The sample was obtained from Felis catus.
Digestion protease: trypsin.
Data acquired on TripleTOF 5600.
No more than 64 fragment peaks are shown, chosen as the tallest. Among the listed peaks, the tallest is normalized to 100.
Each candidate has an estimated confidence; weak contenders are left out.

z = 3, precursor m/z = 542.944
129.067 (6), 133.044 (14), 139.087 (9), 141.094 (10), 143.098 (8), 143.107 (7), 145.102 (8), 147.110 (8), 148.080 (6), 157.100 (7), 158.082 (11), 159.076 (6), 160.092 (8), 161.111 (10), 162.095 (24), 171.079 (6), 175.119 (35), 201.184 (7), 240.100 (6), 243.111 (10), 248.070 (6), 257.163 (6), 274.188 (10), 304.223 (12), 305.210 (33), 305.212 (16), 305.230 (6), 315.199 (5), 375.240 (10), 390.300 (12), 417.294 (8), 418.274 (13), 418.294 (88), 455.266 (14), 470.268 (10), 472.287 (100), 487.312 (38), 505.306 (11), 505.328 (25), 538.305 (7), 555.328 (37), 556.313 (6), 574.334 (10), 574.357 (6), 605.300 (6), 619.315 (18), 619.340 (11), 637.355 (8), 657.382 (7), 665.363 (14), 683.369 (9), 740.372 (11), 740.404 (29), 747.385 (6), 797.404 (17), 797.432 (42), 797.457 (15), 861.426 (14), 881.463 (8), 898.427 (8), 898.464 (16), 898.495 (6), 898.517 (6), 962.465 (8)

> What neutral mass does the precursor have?
The value is 1625.810 Da, the product of (m/z − 1.00728) and 3.

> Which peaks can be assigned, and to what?
472.287 y_4 | 418.294 b_1 | 797.432 y_8-64 | 487.312 b_2-18 | 555.328 y_5-64 | 175.119 y_1 | 740.404 y_7-64 | 505.328 b_2 | 619.315 y_5 | 305.212 tag ion | 861.426 y_8 | 133.044 Imm-C(cam) | 455.266 y_4-17 | 665.363 b_3 | 390.300 a_1 | 274.188 y_2 | 375.240 y_3 | 637.355 a_3 | 962.465 y_9 | 248.070 int SC[+57.0215] | 257.163 y_2-17 | 747.385 y_6 | 159.076 int TG

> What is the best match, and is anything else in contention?
1) [+304.2054]-ISC[+57.0215]TGGQM[+15.9949]PTVR [firm, 99%]

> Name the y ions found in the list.
y1, y2, y3, y4, y5, y6, y8 and y9.

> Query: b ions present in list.
b1, b2 and b3.